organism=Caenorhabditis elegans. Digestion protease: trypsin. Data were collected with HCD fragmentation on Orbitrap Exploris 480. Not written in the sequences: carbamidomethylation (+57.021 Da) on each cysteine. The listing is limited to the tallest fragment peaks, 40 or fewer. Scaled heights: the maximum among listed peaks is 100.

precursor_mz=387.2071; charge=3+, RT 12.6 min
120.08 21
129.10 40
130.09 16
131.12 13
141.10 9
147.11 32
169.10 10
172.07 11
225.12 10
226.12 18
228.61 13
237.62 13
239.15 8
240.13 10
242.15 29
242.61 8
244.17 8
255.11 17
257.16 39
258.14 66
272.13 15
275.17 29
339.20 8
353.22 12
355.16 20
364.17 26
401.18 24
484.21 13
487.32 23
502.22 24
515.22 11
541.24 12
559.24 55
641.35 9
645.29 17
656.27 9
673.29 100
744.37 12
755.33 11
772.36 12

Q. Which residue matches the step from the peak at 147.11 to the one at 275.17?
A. A residue mass of 128.06, that of glutamine (Q), matches the observed gap of 128.06.

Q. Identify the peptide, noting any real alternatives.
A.
* DRETGNVLQK: 99%

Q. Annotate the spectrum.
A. y1-H2O = 129.10; y1-NH3 = 130.09; y1 = 147.11; internal GN = 172.07; internal LQ = 242.15; b4-H2O^2+ = 242.61; y4^2+ = 244.17; b2-NH3 = 255.11; y2-H2O = 257.16; y2-NH3 = 258.14; b2 = 272.13; y2 = 275.17; b3 = 401.18; b4-H2O = 484.21; y4 = 487.32; b4 = 502.22; b5-H2O = 541.24; b5 = 559.24; y6-NH3 = 641.35; a6 = 645.29; b6-NH3 = 656.27; b6 = 673.29; b7-NH3 = 755.33; b7 = 772.36

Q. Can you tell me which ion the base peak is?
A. That's b6 at m/z 673.29, in other words the first 6 residues (DRETGN), charge 1+.

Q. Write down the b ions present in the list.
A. b2, b3, b4, b5, b6 and b7.

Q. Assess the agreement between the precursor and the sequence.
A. Referenced to the computed m/z of 387.2070, the error is +0.1 ppm.

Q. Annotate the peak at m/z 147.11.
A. The ion y1 accounts for m/z 147.11: the last residue (K), charge 1+.